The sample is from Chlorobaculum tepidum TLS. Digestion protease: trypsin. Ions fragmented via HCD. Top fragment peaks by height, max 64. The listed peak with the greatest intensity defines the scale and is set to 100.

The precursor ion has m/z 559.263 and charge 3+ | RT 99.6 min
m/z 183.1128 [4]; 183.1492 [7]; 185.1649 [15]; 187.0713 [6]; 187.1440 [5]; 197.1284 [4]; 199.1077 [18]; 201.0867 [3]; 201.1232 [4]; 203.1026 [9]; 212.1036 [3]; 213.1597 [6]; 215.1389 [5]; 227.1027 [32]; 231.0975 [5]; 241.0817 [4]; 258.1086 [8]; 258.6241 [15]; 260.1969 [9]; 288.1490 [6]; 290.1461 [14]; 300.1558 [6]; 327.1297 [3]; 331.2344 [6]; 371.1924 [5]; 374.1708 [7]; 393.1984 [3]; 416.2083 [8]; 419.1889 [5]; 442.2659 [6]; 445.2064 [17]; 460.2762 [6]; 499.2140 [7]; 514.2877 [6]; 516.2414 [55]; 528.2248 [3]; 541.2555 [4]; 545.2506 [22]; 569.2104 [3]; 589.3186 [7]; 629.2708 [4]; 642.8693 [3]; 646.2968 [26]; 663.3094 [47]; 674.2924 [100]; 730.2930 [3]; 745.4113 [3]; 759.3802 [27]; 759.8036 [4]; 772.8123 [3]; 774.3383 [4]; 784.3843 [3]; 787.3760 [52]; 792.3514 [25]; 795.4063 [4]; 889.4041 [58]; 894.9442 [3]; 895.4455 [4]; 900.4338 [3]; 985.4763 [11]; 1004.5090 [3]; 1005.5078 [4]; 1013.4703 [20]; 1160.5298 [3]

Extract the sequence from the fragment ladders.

For precursor m/z 559.263 and charge 3+: neutral mass 1674.767 Da.

Here is the y series, read from the C-terminus and starting from water plus a proton (19.018):
y2 290.1461: +271.1283 = a gap consistent with D + R
y3 419.1889: +129.0428 = E
y4 516.2414: +97.0525 = P
y5 663.3094: +147.0680 = F
y6 792.3514: +129.0420 = E
y7 889.4041: +97.0527 = P
MH+ - last y ion: 786.37 = a gap (residues unknown)

b ladder, starting at 1.007 for a proton, read from the N-terminus:
b2 288.1490: +287.1417 = a gap consistent with M + R, or T + W
b3 416.2083: +128.0593 = Q
b4 545.2506: +129.0423 = E
b5 674.2924: +129.0418 = E
b6 787.3760: +113.0836 = L/I
b8 1013.4703: +226.0943 = a gap consistent with E + P
b9 1160.5298: +147.0595 = F

Putting the steps together: <gap 287.1417>QEELPEFPE<gap 271.1283>. This is not a full sequence. Leu and Ile weigh the same, so both are written L.

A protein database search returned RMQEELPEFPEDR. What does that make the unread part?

- RM: calculated 287.142, observed 287.1417
- DR: calculated 271.128, observed 271.1283
Total: 1674.767 Da calculated, 1674.767 Da from the precursor.

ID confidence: 99%
Peaks accounted for:
- int(PE-28), 199.1077
- int(PE), 227.1027
- int(QE), 258.1086
- y(4)^2, 258.6241
- b(2), 288.1490
- y(2), 290.1461
- int(PEF), 374.1708
- b(3), 416.2083
- y(3), 419.1889
- y(7)^2, 445.2064
- y(4)-17, 499.2140
- y(4), 516.2414
- b(4)-17, 528.2248
- b(4), 545.2506
- a(5), 646.2968
- y(5), 663.3094
- b(5), 674.2924
- a(6), 759.3802
- y(6)-18, 774.3383
- b(6), 787.3760
- y(6), 792.3514
- y(7), 889.4041
- a(8), 985.4763
- b(8), 1013.4703
- b(9), 1160.5298